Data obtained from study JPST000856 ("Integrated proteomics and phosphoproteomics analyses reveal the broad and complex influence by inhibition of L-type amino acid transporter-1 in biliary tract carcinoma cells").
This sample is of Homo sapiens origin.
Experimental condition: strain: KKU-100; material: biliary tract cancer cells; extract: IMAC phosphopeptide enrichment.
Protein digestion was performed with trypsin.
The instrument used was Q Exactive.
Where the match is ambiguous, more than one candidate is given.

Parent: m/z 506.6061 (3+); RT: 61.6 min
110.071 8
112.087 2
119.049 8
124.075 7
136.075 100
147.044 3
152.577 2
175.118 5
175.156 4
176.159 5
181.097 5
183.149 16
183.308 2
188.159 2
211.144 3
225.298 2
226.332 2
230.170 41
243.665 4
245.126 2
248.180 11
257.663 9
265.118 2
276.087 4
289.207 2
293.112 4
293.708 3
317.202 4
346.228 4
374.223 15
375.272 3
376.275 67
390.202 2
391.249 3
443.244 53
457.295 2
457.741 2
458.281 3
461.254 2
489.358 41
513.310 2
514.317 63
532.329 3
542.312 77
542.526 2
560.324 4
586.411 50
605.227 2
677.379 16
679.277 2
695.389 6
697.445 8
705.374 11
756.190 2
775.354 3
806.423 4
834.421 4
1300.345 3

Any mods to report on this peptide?
Affirmative: a TMT 6/10/11-plex tag on the N-terminus, phosphorylation on S3 and a TMT 6/10/11-plex tag on K9.

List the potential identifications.
1. [+229.1629]-SGS[+79.9663]VYEPLK[+229.1629]	firm, 98%

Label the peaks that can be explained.
136.075  immonium Y
183.149  int. PL-CO
211.144  int. PL
230.170  intact tag
265.118  int. YE-CO
289.207  a1+
293.112  int. YE
293.708  y3++
317.202  b1+
346.228  a2+
374.223  b2+
376.275  y1+
443.244  b3-H3PO4+
489.358  y2+
542.312  b4-H3PO4+
586.411  y3+
697.445  y4-H2O+
705.374  b5-H3PO4+
834.421  b6-H3PO4+

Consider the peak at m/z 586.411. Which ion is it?
m/z 586.411 corresponds to y3+, i.e. the last 3 residues (PLK), charge 1+.